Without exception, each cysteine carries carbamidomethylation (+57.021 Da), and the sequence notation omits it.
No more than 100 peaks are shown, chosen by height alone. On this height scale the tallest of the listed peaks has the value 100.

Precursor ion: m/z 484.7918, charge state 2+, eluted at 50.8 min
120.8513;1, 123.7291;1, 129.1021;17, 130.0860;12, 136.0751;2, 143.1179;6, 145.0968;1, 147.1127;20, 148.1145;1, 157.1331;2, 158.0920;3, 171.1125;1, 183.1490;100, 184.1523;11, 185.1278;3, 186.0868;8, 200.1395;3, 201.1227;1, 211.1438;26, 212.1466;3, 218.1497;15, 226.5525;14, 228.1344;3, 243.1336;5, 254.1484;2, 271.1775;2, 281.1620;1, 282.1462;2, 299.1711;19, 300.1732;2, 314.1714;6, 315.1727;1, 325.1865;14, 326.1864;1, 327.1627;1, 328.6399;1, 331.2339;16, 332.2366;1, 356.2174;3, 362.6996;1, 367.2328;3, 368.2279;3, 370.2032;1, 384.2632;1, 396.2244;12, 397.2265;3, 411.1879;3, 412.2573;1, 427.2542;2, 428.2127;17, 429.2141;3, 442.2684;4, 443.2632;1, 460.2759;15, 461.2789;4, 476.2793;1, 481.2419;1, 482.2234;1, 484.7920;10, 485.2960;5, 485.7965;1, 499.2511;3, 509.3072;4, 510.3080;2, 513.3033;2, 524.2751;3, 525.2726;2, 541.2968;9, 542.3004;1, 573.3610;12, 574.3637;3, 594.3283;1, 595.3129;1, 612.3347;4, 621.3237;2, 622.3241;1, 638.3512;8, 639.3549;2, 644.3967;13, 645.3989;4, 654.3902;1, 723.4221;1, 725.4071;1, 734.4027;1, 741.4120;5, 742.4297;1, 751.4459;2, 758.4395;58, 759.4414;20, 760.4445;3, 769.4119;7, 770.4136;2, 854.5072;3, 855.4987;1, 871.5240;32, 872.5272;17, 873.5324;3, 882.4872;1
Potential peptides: {"PLNAIELAK": 0.99}
Modified residues: none | Formula: C44H77N11O13 | Theoretical neutral mass: 967.5702 Da | Bond coverage: 8 of 8 | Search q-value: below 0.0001 | Protein: 2-oxoacid:ferredoxin oxidoreductase, beta subunit (Ferpe_1200, H9UCP5) | Residues: 2-10 | Protein's organism: Fervidobacterium pennivorans | Residues whose order the peaks leave open: none
Fragment assignments:
183.15: a2
758.44: y7
871.52: y8
211.14: b2
759.44: y7 iso1
147.11: y1
299.17: int(LNA)
872.53: y8 iso1
129.10: y1-H2O
428.21: int(NAIE)
331.23: y3
460.28: y4
218.15: y2
325.19: b3
644.40: y6
396.22: b4
573.36: y5
130.09: y1-NH3
184.15: a2 iso1
484.79: p 2+
186.09: int(NA)
638.35: b6
314.17: int(AIE)
741.41: y7-NH3
485.30: p 2+ iso1
243.13: int(IE)
442.27: y4-H2O
645.40: y6 iso1
461.28: y4 iso1
509.31: b5
228.13: int(LN)
356.22: int(IEL)
429.21: int(NAIE) iso1
200.14: y2-H2O
574.36: y5 iso1
873.53: y8 iso2
397.23: b4 iso1
212.15: b2 iso1
760.44: y7 iso2
368.23: a4
158.09: int(NA-CO)
185.13: int(AI)
427.25: int(AIEL)
639.35: b6 iso1
157.13: int(AI-CO)
621.32: b6-NH3
300.17: int(LNA) iso1
510.31: b5 iso1
332.24: y3 iso1
201.12: y2-NH3
622.32: b6-NH3 iso1
412.26: int(LNAI)
326.19: b3 iso1
485.80: p 2+ iso2
476.28: p-NH3 2+
315.17: int(AIE) iso1
734.40: b7-NH3
148.11: y1 iso1

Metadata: Organism: Fervidobacterium pennivorans DSM 9078. Digestion enzyme: trypsin. The peptides were measured on Orbitrap Exploris 480.